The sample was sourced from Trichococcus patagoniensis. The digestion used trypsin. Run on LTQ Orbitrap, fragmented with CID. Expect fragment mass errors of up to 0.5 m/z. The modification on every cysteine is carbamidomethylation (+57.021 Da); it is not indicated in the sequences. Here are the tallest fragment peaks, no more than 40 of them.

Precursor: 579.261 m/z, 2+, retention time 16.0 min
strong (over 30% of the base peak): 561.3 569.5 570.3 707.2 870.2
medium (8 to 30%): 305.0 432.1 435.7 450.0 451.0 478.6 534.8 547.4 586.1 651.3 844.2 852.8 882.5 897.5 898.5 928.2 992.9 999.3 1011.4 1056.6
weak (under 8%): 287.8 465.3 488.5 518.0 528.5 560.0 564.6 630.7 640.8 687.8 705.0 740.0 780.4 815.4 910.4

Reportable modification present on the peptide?
No modification to report.

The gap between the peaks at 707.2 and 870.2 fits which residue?
The residue mass of tyrosine (Y) is 163.1, which matches the gap of 163.0.

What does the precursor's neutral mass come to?
It is 1156.507 Da, since (m/z − 1.00728) × 2 gives that value.

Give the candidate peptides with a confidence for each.
TGEYECIGTK
Confidence: 0.99
Could also be: none in contention

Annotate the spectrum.
y3+ at 305.0 | y6+ at 707.2 | y7+ at 870.2 | y7++ at 435.7 | y8+ at 999.3 | y9++ at 528.5 | b6+ at 740.0 | b8+ at 910.4 | b9+ at 1011.4 | y5-H2O+ at 560.0 | parent-H2O++ at 570.3

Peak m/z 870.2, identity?
mz=870.2; ion=y7+; description=the last 7 residues (YECIGTK), charge 1+

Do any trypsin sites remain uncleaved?
Missed cleavages: none.

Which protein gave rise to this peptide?
Glycosyltransferase involved in cell wall biosynthesis (C8U37_102154, A0A2T5IQE8), residues 115 to 124.

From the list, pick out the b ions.
b6, b8 and b9.